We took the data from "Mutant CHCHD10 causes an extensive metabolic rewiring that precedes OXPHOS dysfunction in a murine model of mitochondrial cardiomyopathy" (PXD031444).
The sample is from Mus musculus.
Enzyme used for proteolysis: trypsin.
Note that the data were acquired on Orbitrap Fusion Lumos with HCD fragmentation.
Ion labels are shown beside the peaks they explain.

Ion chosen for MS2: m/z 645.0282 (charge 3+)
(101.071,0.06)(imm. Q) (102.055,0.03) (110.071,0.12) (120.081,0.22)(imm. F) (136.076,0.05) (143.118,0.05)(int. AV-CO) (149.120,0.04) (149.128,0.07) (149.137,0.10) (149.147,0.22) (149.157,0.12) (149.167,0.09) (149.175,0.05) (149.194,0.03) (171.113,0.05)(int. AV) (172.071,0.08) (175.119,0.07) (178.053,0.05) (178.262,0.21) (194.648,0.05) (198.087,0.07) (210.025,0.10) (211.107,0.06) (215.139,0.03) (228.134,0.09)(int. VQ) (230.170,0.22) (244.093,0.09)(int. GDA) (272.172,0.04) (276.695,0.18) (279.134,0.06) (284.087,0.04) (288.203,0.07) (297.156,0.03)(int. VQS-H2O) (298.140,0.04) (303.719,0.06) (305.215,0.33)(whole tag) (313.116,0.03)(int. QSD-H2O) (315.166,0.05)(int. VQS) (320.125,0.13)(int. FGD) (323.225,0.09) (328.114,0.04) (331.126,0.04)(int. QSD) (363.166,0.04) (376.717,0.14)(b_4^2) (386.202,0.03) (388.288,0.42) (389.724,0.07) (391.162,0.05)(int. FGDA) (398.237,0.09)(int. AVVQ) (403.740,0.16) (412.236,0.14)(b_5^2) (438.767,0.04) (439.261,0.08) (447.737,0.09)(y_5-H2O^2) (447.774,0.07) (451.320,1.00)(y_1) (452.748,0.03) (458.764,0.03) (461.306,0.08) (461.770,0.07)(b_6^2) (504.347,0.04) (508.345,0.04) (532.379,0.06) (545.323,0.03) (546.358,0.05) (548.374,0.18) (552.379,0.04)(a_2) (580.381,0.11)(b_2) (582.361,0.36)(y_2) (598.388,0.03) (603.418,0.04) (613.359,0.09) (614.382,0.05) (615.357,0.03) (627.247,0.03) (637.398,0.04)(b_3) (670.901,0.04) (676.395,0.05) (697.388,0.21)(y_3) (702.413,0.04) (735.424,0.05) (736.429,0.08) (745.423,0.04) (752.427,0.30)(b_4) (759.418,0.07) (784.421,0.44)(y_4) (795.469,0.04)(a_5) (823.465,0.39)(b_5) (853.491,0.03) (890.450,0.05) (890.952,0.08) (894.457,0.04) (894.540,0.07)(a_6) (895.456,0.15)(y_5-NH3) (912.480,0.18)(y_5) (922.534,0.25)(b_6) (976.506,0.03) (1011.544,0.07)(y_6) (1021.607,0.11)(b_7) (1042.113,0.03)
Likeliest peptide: K[+304.2071]FGDAVVQSDMK[+304.2071]
Reliability: 95%
Modified residues: a TMTpro tag on K1 and a TMTpro tag on K12
Error: -0.4 ppm
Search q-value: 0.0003
Observed mass: 1932.063 Da